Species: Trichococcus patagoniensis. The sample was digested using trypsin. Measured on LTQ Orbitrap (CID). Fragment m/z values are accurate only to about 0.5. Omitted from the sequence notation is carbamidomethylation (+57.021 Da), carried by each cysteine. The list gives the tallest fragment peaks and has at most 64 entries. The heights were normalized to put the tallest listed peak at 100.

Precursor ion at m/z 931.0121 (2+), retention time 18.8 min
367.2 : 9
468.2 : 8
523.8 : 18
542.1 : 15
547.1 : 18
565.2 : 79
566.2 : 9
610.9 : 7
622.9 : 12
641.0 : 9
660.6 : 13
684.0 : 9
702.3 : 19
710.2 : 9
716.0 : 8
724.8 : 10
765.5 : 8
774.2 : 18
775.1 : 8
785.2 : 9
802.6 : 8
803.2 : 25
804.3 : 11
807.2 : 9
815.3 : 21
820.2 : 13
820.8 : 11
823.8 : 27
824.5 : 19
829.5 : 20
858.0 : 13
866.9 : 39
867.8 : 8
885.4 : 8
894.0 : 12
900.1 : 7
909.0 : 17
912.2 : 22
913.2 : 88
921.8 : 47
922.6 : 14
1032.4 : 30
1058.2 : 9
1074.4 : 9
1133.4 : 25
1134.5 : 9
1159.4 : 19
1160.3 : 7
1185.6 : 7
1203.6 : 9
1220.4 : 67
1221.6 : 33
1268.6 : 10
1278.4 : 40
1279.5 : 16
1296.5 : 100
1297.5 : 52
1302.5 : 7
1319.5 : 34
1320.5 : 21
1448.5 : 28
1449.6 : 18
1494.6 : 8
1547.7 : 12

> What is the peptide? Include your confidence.
TIVVEVSTTKTHPTYGK
Confidence in the match: confident

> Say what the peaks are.
468.2: y4
542.1: b5
547.1: y5-H2O
565.2: y5
566.2: y5 13C
610.9: y11^2
702.3: y6
710.2: b7-H2O
724.8: y13^2
774.2: y14^2
785.2: y7-H2O
803.2: y7
804.3: y7 13C
823.8: y15^2
921.8: parent-H2O^2
1032.4: y9
1133.4: y10
1134.5: y10 13C
1159.4: b11
1160.3: b11 13C
1220.4: y11
1221.6: y11 13C
1296.5: b12
1297.5: b12 13C
1302.5: y12-NH3
1319.5: y12
1320.5: y12 13C
1448.5: y13
1449.6: y13 13C
1494.6: b14
1547.7: y14

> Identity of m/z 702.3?
The ion y6 gives the peak at m/z 702.3; it corresponds to the last 6 residues (HPTYGK), charge 1+.